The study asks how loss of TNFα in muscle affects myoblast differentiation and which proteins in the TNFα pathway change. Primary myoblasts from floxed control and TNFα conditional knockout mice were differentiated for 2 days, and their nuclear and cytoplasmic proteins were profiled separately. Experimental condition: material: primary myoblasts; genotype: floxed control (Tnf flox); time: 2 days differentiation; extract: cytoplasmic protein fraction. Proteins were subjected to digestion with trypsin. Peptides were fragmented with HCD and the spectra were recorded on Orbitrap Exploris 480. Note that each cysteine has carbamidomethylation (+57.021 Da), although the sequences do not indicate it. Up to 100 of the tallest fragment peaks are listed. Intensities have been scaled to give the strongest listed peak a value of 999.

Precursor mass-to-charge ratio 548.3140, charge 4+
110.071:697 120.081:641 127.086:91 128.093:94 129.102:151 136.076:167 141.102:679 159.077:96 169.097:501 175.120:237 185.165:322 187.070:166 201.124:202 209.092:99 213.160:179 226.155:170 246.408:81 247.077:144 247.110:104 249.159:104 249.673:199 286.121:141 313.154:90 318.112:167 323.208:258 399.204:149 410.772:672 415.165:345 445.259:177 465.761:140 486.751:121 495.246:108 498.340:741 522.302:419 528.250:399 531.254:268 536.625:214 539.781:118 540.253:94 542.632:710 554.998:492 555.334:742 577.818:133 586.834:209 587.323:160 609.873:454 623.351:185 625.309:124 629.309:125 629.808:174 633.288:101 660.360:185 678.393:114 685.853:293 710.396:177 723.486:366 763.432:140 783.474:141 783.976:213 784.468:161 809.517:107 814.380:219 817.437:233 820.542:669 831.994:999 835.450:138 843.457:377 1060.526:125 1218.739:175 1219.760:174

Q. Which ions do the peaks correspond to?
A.
ion	m/z
y1 +R	175.12
y4 +PLI	498.34
y4++	249.67
y6 +PK	723.49
y7 +P	820.54
y7++	410.77
y11	1218.74
y11++	609.87
y12++ +H	678.39
y14++ +PI	783.47
y15++ +P	831.99
y15+++	555.00
b2 +PA	169.10
b4 +MD	415.17
b5 +I	528.25
b6 +P	625.31
b8 +PI	835.45
b9++ +H	486.75
b12++ +PGM	629.31
b13++ +I	685.85
b8-H2O	817.44
a2	141.10
internal-PK	226.16
internal-MD	247.08
internal-PGM	286.12
internal-AMD	318.11
internal-PPK	323.21
internal-PGMI	399.20
internal-PPIH	445.26
imm(H)	110.07
y15+++ isotope	555.33
b12++ isotope	629.81
y14++ isotope	783.98

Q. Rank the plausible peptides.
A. PAMDIPPIHPGMIPPKPLIR (99%)

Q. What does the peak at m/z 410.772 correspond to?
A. The identity of the m/z 410.772 peak is y7++: the last 7 residues (PPKPLIR), charge 2+.

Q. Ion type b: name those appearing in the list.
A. b2, b4, b5, b6, b8, b9, b12 and b13.

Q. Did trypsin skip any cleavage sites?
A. No.

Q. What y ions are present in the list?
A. y1, y4, y6, y7, y11, y12, y14 and y15.